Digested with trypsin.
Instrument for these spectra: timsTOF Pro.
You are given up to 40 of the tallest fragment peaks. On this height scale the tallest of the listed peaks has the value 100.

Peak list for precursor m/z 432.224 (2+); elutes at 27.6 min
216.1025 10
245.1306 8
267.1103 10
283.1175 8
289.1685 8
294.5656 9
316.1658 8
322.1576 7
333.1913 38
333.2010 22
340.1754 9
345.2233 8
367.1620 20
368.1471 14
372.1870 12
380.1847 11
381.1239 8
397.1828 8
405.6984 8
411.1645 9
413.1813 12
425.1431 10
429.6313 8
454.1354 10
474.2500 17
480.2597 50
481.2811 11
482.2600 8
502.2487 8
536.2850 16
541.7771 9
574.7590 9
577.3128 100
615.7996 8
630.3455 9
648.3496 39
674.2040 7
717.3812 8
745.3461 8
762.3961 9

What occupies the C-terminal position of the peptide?
Lysine, i.e. K.

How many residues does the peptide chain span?
The peptide is 7 residues long.

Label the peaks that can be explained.
333.1913: y2 +WK
480.2597: y3 +F
577.3128: y4 +P
648.3496: y5 +A
762.3961: y6 +N
316.1658: y2-NH3
367.1620: b4-NH3
245.1306: int PF

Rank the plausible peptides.
TNAPFWK
Match confidence: near certain
Other contenders: none